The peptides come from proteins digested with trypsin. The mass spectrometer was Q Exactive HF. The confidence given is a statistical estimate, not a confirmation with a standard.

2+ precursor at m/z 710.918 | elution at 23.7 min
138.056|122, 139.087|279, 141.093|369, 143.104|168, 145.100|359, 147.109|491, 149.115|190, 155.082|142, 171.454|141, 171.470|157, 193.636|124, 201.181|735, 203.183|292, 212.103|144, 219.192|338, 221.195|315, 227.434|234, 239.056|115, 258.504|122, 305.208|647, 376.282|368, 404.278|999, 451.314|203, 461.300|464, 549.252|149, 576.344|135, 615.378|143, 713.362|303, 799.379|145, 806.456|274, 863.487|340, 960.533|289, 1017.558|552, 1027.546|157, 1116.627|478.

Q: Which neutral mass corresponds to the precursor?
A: 1419.821 Da, i.e. (m/z − 1.00728) × 2.

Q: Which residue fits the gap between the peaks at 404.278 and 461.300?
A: The step is 57.022; glycine (G) has residue mass 57.021 and matches it.

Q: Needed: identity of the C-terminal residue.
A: Lysine, written K.

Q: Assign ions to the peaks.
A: y1 +K[iTRAQ8plex] (451.314), y6 (806.456), y7 +G (863.487), y8 +P (960.533), y9 +G (1017.558), b1 +[iTRAQ8plex]-V (404.278), b2 +G (461.300), b4 +PG (615.378), a1 (376.282), int(GPG) (212.103), whole tag (305.208)

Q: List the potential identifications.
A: [iTRAQ8plex]-VGPGPGGGSK[iTRAQ8plex] [almost certain]